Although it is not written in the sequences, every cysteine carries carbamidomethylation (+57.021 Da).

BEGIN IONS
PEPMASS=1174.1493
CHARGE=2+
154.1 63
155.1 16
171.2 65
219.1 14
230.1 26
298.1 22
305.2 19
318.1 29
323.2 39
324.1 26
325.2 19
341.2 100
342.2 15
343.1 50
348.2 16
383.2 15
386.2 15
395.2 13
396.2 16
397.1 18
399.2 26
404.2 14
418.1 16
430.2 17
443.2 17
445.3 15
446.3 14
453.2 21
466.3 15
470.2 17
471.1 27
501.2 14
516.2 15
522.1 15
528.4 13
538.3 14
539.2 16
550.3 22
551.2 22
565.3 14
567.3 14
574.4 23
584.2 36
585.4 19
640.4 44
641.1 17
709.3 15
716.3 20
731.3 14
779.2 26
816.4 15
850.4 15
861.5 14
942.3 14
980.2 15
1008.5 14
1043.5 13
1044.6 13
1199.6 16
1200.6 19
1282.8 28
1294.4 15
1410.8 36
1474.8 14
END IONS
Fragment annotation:
430.2  y4
640.4  y6
230.1  b2
343.1  b3
471.1  b4
584.2  b5
1044.6  b18²⁺
453.2  b4-H2O
567.3  b5-NH3
443.2  a4
Match: DNLQLLYVVDEYNKPIGLLK (prob. 0.90)
Modified residues: none | Molecular formula: C109H175N25O32 | Precursor mass error: +0.2 ppm | Matched intensity: 19% | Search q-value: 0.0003 | From protein: Glycine betaine/L-proline ABC transporter, ATPase subunit (Tery_4109, Q10XA7) | Organism: Trichodesmium erythraeum | Observed mass: 2346.284 Da | Order not shown by the fragments: D1-N2, L6-K14, P15-I16, G17-L18, L19-K20

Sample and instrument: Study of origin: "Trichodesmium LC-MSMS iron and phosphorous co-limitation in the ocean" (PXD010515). The sample under study is from Trichodesmium erythraeum IMS101. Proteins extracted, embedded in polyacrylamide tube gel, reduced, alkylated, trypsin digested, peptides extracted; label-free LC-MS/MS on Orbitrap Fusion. Recorded for this sample: strain: IMS101. Proteolysis: trypsin. Instrument | Orbitrap Fusion. Fragment tolerance: 0.5 m/z.